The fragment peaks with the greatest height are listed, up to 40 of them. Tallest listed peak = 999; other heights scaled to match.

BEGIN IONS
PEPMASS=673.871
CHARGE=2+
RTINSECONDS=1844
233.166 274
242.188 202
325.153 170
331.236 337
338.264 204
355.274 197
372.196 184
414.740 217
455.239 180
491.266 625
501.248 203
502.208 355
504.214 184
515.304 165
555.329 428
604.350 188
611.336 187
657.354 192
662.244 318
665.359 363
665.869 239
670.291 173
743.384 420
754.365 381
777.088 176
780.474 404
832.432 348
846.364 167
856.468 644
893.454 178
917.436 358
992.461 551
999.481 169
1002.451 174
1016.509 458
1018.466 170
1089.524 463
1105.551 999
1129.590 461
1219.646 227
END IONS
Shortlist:
1. KLLC(cam)NNIC(cam)LAK (almost certain, 99%)
Explained intensity: 57%
Backbone bonds with an ion: 7 of 10
Peak identities: 242.188 [b2], 331.236 [y3], 355.274 [b3], 372.196 [b6++], 491.266 [y4], 501.248 [LLC(cam)N internal], 502.208 [LC(cam)NN internal], 515.304 [b4], 604.350 [y5], 611.336 [b5-H2O], 665.359 [prec-NH3++], 743.384 [b6], 832.432 [y7], 856.468 [b7], 992.461 [y8], 999.481 [b8-NH3], 1016.509 [b8], 1105.551 [y9], 1129.590 [b9]

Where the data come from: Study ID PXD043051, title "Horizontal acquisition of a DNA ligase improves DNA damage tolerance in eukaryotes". The specimen is from Adineta vaga. Conditions of this sample: material: whole animal soluble protein extract. Peptides were generated by digestion with trypsin. The mass spectrometer used for acquisition was timsTOF Pro.